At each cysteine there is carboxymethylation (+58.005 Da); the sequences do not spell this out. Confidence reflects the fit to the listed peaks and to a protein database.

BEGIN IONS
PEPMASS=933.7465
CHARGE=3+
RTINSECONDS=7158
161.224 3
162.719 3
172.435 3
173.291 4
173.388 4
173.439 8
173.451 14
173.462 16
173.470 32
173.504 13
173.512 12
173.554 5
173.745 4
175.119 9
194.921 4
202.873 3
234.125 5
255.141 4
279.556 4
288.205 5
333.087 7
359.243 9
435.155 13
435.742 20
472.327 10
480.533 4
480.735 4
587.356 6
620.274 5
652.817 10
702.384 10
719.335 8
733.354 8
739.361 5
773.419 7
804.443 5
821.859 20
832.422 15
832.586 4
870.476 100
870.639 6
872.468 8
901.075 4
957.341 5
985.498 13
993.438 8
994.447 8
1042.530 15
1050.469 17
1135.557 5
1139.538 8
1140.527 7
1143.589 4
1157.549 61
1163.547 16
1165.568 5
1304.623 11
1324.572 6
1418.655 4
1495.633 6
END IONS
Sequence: VPGSYSGALCGLCGNFN[Deamidated]GDPADDLALR 0.99
Mods: deamidation on N17; Chemical formula: C118H179N31O44S2; Intensity explained: 64%; Backbone bonds with an ion: 19 of 26; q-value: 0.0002
Fragment assignments: 175.119 -> y1+, 288.205 -> y2+, 333.087 -> int(CGN), 359.243 -> y3+, 435.155 -> int(FN[Deamidated]GD), 435.742 -> y8++, 472.327 -> y4+, 587.356 -> y5+, 652.817 -> y12++, 702.384 -> y6+, 719.335 -> b8+, 773.419 -> y7+, 832.422 -> b9+, 870.476 -> y8+, 985.498 -> y9+, 993.438 -> b10+, 994.447 -> b10+ isotope, 1042.530 -> y10+, 1050.469 -> b11+, 1135.557 -> a12+, 1139.538 -> y11-H2O+, 1140.527 -> y11-NH3+, 1157.549 -> y11+, 1163.547 -> b12+, 1304.623 -> y12+, 1324.572 -> b13+, 1418.655 -> y13+, 1495.633 -> b15+

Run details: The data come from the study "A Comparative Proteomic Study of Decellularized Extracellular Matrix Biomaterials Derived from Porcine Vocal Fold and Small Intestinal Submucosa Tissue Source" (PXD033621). This sample is of Sus scrofa origin. Recorded for this sample: material: vocal fold; treatment: native (not decellularized). The protease here was trypsin. Recorded on Orbitrap Fusion.